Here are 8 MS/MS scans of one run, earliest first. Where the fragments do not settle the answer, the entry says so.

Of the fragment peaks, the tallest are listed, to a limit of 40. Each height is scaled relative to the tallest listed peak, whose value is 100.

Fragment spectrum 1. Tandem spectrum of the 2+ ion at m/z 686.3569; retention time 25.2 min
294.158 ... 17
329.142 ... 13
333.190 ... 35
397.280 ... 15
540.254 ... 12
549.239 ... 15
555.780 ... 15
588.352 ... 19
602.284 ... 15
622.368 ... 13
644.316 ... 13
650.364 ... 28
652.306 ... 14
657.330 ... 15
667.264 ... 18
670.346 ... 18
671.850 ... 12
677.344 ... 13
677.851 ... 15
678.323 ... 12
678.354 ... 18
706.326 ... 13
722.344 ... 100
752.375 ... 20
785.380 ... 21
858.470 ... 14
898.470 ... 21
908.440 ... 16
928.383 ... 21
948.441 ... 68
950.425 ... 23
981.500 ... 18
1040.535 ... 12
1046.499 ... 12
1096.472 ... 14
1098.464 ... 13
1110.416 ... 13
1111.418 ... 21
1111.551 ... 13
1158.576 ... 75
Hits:
#1 GRPLPEPYEASR: very likely
Precursor error: +3.6 ppm
Matched intensity: 47%
Peak annotations:
294.158 ... 17 [b3-NH3]
329.142 ... 13 [unassigned]
333.190 ... 35 [y3]
397.280 ... 15 [unassigned]
540.254 ... 12 [unassigned]
549.239 ... 15 [unassigned]
555.780 ... 15 [b10(2+)]
588.352 ... 19 [unassigned]
602.284 ... 15 [unassigned]
622.368 ... 13 [a6]
644.316 ... 13 [unassigned]
650.364 ... 28 [b6]
652.306 ... 14 [unassigned]
657.330 ... 15 [unassigned]
667.264 ... 18 [unassigned]
670.346 ... 18 [unassigned]
671.850 ... 12 [unassigned]
677.344 ... 13 [precursor-H2O(2+)]
677.851 ... 15 [precursor-H2O(2+)+i]
678.323 ... 12 [unassigned]
678.354 ... 18 [precursor-H2O(2+)+2i]
706.326 ... 13 [unassigned]
722.344 ... 100 [y6]
752.375 ... 20 [unassigned]
785.380 ... 21 [unassigned]
858.470 ... 14 [unassigned]
898.470 ... 21 [unassigned]
908.440 ... 16 [unassigned]
928.383 ... 21 [unassigned]
948.441 ... 68 [y8]
950.425 ... 23 [unassigned]
981.500 ... 18 [unassigned]
1040.535 ... 12 [unassigned]
1046.499 ... 12 [unassigned]
1096.472 ... 14 [unassigned]
1098.464 ... 13 [unassigned]
1110.416 ... 13 [unassigned]
1111.418 ... 21 [unassigned]
1111.551 ... 13 [unassigned]
1158.576 ... 75 [y10]

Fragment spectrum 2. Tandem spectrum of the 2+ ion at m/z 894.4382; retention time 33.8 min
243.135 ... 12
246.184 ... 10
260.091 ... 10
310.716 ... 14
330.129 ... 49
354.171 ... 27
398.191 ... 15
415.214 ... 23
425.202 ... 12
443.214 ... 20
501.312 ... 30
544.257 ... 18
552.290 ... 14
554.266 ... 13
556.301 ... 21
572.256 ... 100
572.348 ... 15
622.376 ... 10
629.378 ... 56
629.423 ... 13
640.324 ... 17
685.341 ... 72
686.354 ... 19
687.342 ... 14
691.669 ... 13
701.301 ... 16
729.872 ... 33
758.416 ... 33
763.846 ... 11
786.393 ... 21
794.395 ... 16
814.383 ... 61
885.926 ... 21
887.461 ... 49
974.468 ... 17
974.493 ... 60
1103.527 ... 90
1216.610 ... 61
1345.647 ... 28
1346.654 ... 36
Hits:
#1 AEELELESEEGATRPK: near certain
Precursor error: +1.9 ppm
Matched intensity: 77%
Peak annotations:
243.135 ... 12 [int. EL]
246.184 ... 10 [unassigned]
260.091 ... 10 [unassigned]
310.716 ... 14 [unassigned]
330.129 ... 49 [b3]
354.171 ... 27 [unassigned]
398.191 ... 15 [unassigned]
415.214 ... 23 [unassigned]
425.202 ... 12 [b4-H2O]
443.214 ... 20 [b4]
501.312 ... 30 [y4]
544.257 ... 18 [a5]
552.290 ... 14 [unassigned]
554.266 ... 13 [unassigned]
556.301 ... 21 [unassigned]
572.256 ... 100 [b5]
572.348 ... 15 [y5]
622.376 ... 10 [unassigned]
629.378 ... 56 [y6]
629.423 ... 13 [unassigned]
640.324 ... 17 [unassigned]
685.341 ... 72 [b6]
686.354 ... 19 [unassigned]
687.342 ... 14 [unassigned]
691.669 ... 13 [unassigned]
701.301 ... 16 [unassigned]
729.872 ... 33 [y13(2+)]
758.416 ... 33 [y7]
763.846 ... 11 [b14-H2O(2+)]
786.393 ... 21 [a7]
794.395 ... 16 [y14(2+)]
814.383 ... 61 [b7]
885.926 ... 21 [precursor-NH3(2+)]
887.461 ... 49 [y8]
974.468 ... 17 [unassigned]
974.493 ... 60 [y9]
1103.527 ... 90 [y10]
1216.610 ... 61 [y11]
1345.647 ... 28 [y12]
1346.654 ... 36 [y12+i]

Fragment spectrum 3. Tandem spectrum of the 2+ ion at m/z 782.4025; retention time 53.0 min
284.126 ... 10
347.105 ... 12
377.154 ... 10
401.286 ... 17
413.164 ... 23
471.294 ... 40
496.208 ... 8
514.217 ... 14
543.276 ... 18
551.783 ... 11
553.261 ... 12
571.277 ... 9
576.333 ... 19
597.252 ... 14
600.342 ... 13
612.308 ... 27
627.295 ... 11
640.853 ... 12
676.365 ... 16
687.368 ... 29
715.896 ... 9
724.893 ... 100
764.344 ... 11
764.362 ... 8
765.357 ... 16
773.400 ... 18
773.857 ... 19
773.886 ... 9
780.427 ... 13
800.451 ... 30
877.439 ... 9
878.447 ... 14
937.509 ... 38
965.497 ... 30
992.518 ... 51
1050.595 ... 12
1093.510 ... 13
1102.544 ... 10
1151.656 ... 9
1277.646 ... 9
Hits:
#1 DPAETLHLSEPLGGK: near certain
Precursor error: -2.3 ppm
Matched intensity: 60%
Peak annotations:
284.126 ... 10 [b3]
347.105 ... 12 [unassigned]
377.154 ... 10 [unassigned]
401.286 ... 17 [unassigned]
413.164 ... 23 [b4]
471.294 ... 40 [y5]
496.208 ... 8 [b5-H2O]
514.217 ... 14 [b5]
543.276 ... 18 [unassigned]
551.783 ... 11 [unassigned]
553.261 ... 12 [unassigned]
571.277 ... 9 [unassigned]
576.333 ... 19 [y11(2+)]
597.252 ... 14 [unassigned]
600.342 ... 13 [y6]
612.308 ... 27 [unassigned]
627.295 ... 11 [b6]
640.853 ... 12 [y12(2+)]
676.365 ... 16 [y13(2+)]
687.368 ... 29 [y7]
715.896 ... 9 [y14-H2O(2+)]
724.893 ... 100 [y14(2+)]
764.344 ... 11 [unassigned]
764.362 ... 8 [b7]
765.357 ... 16 [unassigned]
773.400 ... 18 [precursor-H2O(2+)]
773.857 ... 19 [unassigned]
773.886 ... 9 [precursor-NH3(2+)]
780.427 ... 13 [unassigned]
800.451 ... 30 [y8]
877.439 ... 9 [b8]
878.447 ... 14 [unassigned]
937.509 ... 38 [y9]
965.497 ... 30 [unassigned]
992.518 ... 51 [unassigned]
1050.595 ... 12 [y10]
1093.510 ... 13 [b10]
1102.544 ... 10 [unassigned]
1151.656 ... 9 [y11]
1277.646 ... 9 [unassigned]

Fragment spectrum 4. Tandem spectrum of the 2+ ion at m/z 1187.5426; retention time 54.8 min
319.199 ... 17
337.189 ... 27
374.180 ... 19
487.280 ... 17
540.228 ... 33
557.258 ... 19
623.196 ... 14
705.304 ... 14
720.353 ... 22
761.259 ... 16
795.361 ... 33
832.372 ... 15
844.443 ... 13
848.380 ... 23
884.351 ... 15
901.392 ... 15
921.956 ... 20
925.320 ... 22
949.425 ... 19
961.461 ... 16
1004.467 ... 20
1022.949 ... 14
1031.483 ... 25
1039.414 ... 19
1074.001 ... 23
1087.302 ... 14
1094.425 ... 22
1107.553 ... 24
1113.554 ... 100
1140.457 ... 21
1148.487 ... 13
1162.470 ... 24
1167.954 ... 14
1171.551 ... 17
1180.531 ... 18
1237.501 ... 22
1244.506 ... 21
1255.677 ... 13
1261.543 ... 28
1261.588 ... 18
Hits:
#1 EGQELGTADC[Propionamide]SVPGDPEGLETAK: very likely
Precursor error: +2.7 ppm
Matched intensity: 32%
Peak annotations:
319.199 ... 17 [y3]
337.189 ... 27 [unassigned]
374.180 ... 19 [unassigned]
487.280 ... 17 [unassigned]
540.228 ... 33 [b5-NH3]
557.258 ... 19 [b5]
623.196 ... 14 [unassigned]
705.304 ... 14 [unassigned]
720.353 ... 22 [unassigned]
761.259 ... 16 [unassigned]
795.361 ... 33 [unassigned]
832.372 ... 15 [unassigned]
844.443 ... 13 [y8]
848.380 ... 23 [unassigned]
884.351 ... 15 [unassigned]
901.392 ... 15 [b9]
921.956 ... 20 [unassigned]
925.320 ... 22 [unassigned]
949.425 ... 19 [unassigned]
961.461 ... 16 [unassigned]
1004.467 ... 20 [unassigned]
1022.949 ... 14 [unassigned]
1031.483 ... 25 [unassigned]
1039.414 ... 19 [unassigned]
1074.001 ... 23 [unassigned]
1087.302 ... 14 [unassigned]
1094.425 ... 22 [unassigned]
1107.553 ... 24 [unassigned]
1113.554 ... 100 [y11]
1140.457 ... 21 [unassigned]
1148.487 ... 13 [unassigned]
1162.470 ... 24 [b11]
1167.954 ... 14 [unassigned]
1171.551 ... 17 [unassigned]
1180.531 ... 18 [unassigned]
1237.501 ... 22 [unassigned]
1244.506 ... 21 [b12-NH3]
1255.677 ... 13 [unassigned]
1261.543 ... 28 [b12]
1261.588 ... 18 [unassigned]

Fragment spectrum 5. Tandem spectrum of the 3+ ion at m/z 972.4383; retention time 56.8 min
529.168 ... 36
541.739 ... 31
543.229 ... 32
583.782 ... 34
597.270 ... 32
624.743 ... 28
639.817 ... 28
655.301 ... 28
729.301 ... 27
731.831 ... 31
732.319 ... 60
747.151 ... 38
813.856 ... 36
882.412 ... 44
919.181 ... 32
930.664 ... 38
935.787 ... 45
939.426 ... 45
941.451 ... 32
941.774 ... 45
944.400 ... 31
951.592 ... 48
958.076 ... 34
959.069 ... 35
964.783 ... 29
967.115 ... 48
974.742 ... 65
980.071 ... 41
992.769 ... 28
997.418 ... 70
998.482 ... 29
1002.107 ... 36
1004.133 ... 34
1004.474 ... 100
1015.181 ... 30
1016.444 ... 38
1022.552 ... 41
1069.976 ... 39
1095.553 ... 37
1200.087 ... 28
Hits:
#1 SPSPC[Propionamide]WGPNPVPYPGDLGC[Propionamide]HESSPHR: toss-up
Peak annotations:
529.168 ... 36 [unassigned]
541.739 ... 31 [unassigned]
543.229 ... 32 [b5]
583.782 ... 34 [unassigned]
597.270 ... 32 [y10(2+)]
624.743 ... 28 [unassigned]
639.817 ... 28 [unassigned]
655.301 ... 28 [unassigned]
729.301 ... 27 [b6]
731.831 ... 31 [y13(2+)]
732.319 ... 60 [unassigned]
747.151 ... 38 [unassigned]
813.856 ... 36 [unassigned]
882.412 ... 44 [unassigned]
919.181 ... 32 [unassigned]
930.664 ... 38 [unassigned]
935.787 ... 45 [unassigned]
939.426 ... 45 [unassigned]
941.451 ... 32 [unassigned]
941.774 ... 45 [unassigned]
944.400 ... 31 [unassigned]
951.592 ... 48 [unassigned]
958.076 ... 34 [unassigned]
959.069 ... 35 [unassigned]
964.783 ... 29 [unassigned]
967.115 ... 48 [unassigned]
974.742 ... 65 [unassigned]
980.071 ... 41 [unassigned]
992.769 ... 28 [unassigned]
997.418 ... 70 [b9]
998.482 ... 29 [unassigned]
1002.107 ... 36 [unassigned]
1004.133 ... 34 [unassigned]
1004.474 ... 100 [unassigned]
1015.181 ... 30 [unassigned]
1016.444 ... 38 [unassigned]
1022.552 ... 41 [unassigned]
1069.976 ... 39 [unassigned]
1095.553 ... 37 [unassigned]
1200.087 ... 28 [unassigned]

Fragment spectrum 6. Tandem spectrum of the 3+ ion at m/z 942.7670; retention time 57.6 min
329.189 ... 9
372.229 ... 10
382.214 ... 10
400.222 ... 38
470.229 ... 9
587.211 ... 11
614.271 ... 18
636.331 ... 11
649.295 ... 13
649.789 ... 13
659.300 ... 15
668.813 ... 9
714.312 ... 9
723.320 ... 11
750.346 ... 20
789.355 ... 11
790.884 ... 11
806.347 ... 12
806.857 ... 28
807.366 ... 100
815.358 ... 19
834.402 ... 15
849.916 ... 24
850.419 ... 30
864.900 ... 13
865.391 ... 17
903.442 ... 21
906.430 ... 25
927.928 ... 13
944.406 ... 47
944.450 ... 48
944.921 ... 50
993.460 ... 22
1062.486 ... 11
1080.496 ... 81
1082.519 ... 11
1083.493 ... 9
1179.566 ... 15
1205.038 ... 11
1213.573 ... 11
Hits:
#1 SAGLAPDC[Propionamide]EASATAETTVSSVGTC[Propionamide]EAAGK: very likely
Precursor error: +3.4 ppm
Matched intensity: 43%
Peak annotations:
329.189 ... 9 [unassigned]
372.229 ... 10 [unassigned]
382.214 ... 10 [b5-H2O]
400.222 ... 38 [b5]
470.229 ... 9 [unassigned]
587.211 ... 11 [int. PDC[Propionamide]EA]
614.271 ... 18 [unassigned]
636.331 ... 11 [unassigned]
649.295 ... 13 [y6]
649.789 ... 13 [unassigned]
659.300 ... 15 [unassigned]
668.813 ... 9 [unassigned]
714.312 ... 9 [unassigned]
723.320 ... 11 [unassigned]
750.346 ... 20 [y7]
789.355 ... 11 [y8-H2O]
790.884 ... 11 [unassigned]
806.347 ... 12 [unassigned]
806.857 ... 28 [unassigned]
807.366 ... 100 [y8]
815.358 ... 19 [unassigned]
834.402 ... 15 [unassigned]
849.916 ... 24 [unassigned]
850.419 ... 30 [unassigned]
864.900 ... 13 [unassigned]
865.391 ... 17 [unassigned]
903.442 ... 21 [unassigned]
906.430 ... 25 [y9]
927.928 ... 13 [unassigned]
944.406 ... 47 [unassigned]
944.450 ... 48 [unassigned]
944.921 ... 50 [unassigned]
993.460 ... 22 [y10]
1062.486 ... 11 [y11-H2O]
1080.496 ... 81 [y11]
1082.519 ... 11 [unassigned]
1083.493 ... 9 [unassigned]
1179.566 ... 15 [y12]
1205.038 ... 11 [y24-H2O(2+)]
1213.573 ... 11 [unassigned]

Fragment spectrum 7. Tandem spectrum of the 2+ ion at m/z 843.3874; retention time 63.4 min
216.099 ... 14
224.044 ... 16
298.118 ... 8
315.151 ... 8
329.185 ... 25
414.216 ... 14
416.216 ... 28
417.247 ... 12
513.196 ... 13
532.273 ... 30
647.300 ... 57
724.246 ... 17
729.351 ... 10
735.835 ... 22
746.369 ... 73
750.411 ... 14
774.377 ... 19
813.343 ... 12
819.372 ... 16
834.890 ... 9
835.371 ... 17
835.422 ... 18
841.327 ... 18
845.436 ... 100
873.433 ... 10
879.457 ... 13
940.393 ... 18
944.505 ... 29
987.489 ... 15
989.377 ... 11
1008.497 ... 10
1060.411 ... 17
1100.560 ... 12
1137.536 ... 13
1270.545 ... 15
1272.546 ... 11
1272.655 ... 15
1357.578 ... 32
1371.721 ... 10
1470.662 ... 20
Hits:
#1 SFANEEEEAEVYLR: very likely
Precursor error: +1.3 ppm
Matched intensity: 8%
Peak annotations:
216.099 ... 14 [unassigned]
224.044 ... 16 [unassigned]
298.118 ... 8 [unassigned]
315.151 ... 8 [unassigned]
329.185 ... 25 [unassigned]
414.216 ... 14 [unassigned]
416.216 ... 28 [unassigned]
417.247 ... 12 [unassigned]
513.196 ... 13 [unassigned]
532.273 ... 30 [unassigned]
647.300 ... 57 [unassigned]
724.246 ... 17 [unassigned]
729.351 ... 10 [unassigned]
735.835 ... 22 [unassigned]
746.369 ... 73 [unassigned]
750.411 ... 14 [y6]
774.377 ... 19 [unassigned]
813.343 ... 12 [unassigned]
819.372 ... 16 [unassigned]
834.890 ... 9 [unassigned]
835.371 ... 17 [unassigned]
835.422 ... 18 [unassigned]
841.327 ... 18 [unassigned]
845.436 ... 100 [unassigned]
873.433 ... 10 [unassigned]
879.457 ... 13 [y7]
940.393 ... 18 [unassigned]
944.505 ... 29 [unassigned]
987.489 ... 15 [unassigned]
989.377 ... 11 [b9-H2O]
1008.497 ... 10 [y8]
1060.411 ... 17 [unassigned]
1100.560 ... 12 [unassigned]
1137.536 ... 13 [y9]
1270.545 ... 15 [unassigned]
1272.546 ... 11 [unassigned]
1272.655 ... 15 [unassigned]
1357.578 ... 32 [unassigned]
1371.721 ... 10 [unassigned]
1470.662 ... 20 [unassigned]

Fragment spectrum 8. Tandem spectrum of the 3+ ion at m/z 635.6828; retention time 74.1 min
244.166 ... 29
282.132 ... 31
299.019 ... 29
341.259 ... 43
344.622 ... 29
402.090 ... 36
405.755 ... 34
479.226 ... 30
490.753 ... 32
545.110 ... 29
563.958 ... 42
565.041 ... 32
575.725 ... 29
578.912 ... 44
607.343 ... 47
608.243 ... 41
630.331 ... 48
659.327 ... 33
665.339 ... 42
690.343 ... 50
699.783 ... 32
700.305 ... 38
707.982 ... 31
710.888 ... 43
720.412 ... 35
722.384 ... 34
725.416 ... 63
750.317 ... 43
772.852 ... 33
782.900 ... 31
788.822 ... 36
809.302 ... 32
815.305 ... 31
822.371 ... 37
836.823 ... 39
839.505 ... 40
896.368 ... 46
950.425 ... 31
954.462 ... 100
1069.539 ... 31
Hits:
#1 VKIPEGTILTMDM[Oxidation]LTVK: very likely
Precursor error: -5.1 ppm
Matched intensity: 21%
Peak annotations:
244.166 ... 29 [unassigned]
282.132 ... 31 [unassigned]
299.019 ... 29 [unassigned]
341.259 ... 43 [b3]
344.622 ... 29 [unassigned]
402.090 ... 36 [unassigned]
405.755 ... 34 [unassigned]
479.226 ... 30 [unassigned]
490.753 ... 32 [unassigned]
545.110 ... 29 [unassigned]
563.958 ... 42 [unassigned]
565.041 ... 32 [unassigned]
575.725 ... 29 [unassigned]
578.912 ... 44 [unassigned]
607.343 ... 47 [y5]
608.243 ... 41 [unassigned]
630.331 ... 48 [unassigned]
659.327 ... 33 [unassigned]
665.339 ... 42 [unassigned]
690.343 ... 50 [unassigned]
699.783 ... 32 [unassigned]
700.305 ... 38 [unassigned]
707.982 ... 31 [unassigned]
710.888 ... 43 [unassigned]
720.412 ... 35 [unassigned]
722.384 ... 34 [y6]
725.416 ... 63 [b7]
750.317 ... 43 [unassigned]
772.852 ... 33 [unassigned]
782.900 ... 31 [y14(2+)]
788.822 ... 36 [unassigned]
809.302 ... 32 [unassigned]
815.305 ... 31 [unassigned]
822.371 ... 37 [unassigned]
836.823 ... 39 [unassigned]
839.505 ... 40 [unassigned]
896.368 ... 46 [unassigned]
950.425 ... 31 [unassigned]
954.462 ... 100 [y8]
1069.539 ... 31 [unassigned]

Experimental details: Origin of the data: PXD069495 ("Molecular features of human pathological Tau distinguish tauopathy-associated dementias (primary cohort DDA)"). Sample source (organism): Homo sapiens. Recorded for this sample: material: cerebral cortex; clinical group: chronic traumatic encephalopathy; extract: sarkosyl-insoluble fraction. Proteins were digested with trypsin. The peptides were measured on timsTOF Pro.